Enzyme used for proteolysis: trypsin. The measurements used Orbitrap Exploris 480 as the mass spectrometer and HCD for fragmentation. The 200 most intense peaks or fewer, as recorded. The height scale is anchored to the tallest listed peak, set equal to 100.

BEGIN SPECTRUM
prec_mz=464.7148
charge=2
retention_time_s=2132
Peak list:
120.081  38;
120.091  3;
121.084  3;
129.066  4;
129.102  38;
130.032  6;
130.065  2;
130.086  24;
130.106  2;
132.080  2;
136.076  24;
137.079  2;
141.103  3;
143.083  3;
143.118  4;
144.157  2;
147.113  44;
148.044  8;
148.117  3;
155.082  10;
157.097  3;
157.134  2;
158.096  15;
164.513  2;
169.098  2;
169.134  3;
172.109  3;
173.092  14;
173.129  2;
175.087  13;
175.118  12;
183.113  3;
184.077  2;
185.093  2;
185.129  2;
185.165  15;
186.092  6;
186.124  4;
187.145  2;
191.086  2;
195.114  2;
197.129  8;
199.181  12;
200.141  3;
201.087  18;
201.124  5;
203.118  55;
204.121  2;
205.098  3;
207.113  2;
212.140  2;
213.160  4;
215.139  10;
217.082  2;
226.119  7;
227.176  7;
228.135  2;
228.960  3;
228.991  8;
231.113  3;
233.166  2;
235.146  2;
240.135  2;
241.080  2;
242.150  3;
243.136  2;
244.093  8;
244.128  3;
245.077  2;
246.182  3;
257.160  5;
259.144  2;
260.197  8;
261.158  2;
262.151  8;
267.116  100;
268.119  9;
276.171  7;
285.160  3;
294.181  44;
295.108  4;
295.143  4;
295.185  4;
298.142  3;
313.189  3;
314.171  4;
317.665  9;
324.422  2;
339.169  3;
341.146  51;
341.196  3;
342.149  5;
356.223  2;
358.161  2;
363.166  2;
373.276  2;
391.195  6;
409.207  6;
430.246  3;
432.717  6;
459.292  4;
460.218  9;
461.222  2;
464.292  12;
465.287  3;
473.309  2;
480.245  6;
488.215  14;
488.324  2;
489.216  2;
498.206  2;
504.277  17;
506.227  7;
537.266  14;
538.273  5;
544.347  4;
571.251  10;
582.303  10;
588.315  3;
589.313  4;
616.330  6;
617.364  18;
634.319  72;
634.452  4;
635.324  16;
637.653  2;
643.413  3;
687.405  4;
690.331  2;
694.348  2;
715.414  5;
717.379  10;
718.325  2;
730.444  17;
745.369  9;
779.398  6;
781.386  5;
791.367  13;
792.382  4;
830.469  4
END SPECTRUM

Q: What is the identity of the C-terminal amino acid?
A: K, lysine.

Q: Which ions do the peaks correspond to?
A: 147.11: y1, 294.18: y2, 409.21: y3, 480.25: y4, 537.27: y5, 634.32: y6, 317.67: y6²⁺, 781.39: y7, 391.20: y7²⁺, 295.11: b2, 129.10: y1-H2O, 130.09: y1-NH3, 276.17: y2-H2O, 231.11: b2-CH4SO, 571.25: b6-CH4SO, 267.12: a2, 432.72: parent-CH4SO²⁺, 226.12: PGA internal, 244.09: GAD internal, 341.15: PGAD internal, 488.22: PGADF internal, 120.08: immonium F, 121.08: immonium F isotope, 148.12: y1 isotope, 268.12: a2 isotope, 295.19: y2 isotope, 342.15: PGAD internal isotope, 489.22: PGADF internal isotope, 538.27: y5 isotope, 635.32: y6 isotope

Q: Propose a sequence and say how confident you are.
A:
1) M[Oxidation]FPGADFK - very strong

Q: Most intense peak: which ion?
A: The ion at m/z 267.116 is a2, corresponding to the first 2 residues (MF), charge 1+, minus CO.

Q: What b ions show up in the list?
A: b2.

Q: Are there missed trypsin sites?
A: No missed sites.